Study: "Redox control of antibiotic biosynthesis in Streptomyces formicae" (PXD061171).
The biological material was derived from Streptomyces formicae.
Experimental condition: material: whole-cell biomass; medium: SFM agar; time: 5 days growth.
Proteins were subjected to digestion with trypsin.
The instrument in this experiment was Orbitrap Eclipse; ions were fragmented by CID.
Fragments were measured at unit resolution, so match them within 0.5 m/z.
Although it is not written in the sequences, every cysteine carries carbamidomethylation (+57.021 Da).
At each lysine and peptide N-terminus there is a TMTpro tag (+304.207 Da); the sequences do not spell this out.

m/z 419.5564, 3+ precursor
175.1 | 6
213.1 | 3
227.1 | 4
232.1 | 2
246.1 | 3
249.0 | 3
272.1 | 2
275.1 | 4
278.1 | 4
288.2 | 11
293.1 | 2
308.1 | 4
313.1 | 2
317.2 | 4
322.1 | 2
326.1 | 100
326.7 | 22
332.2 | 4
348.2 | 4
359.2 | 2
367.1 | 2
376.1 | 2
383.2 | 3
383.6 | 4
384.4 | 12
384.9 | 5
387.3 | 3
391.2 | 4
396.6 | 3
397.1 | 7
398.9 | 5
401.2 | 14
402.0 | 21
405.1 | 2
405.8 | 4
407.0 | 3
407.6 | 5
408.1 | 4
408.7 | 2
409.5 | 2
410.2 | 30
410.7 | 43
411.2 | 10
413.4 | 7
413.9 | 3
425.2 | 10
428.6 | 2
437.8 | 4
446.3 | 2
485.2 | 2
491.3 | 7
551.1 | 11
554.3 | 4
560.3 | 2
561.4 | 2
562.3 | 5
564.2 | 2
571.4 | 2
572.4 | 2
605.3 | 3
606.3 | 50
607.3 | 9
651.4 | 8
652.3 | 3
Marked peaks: {"175.1": "y1", "288.2": "y2", "425.2": "y3", "554.3": "y4", "651.4": "y5", "326.1": "y5^2", "491.3": "b2", "606.3": "b3", "410.2": "y7-H2O^2", "607.3": "b3 13C", "652.3": "y5 13C"}
Best hit: DADPEHLR
Confidence in the match: secure
PTMs: only the fixed ones
Matched intensity: 46%
Bonds covered: 6 of 7
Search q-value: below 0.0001
Protein: Phosphoenolpyruvate carboxylase (ppc, A0A291Q9V6)
Species: Streptomyces formicae
Measured neutral mass: 1255.647 Da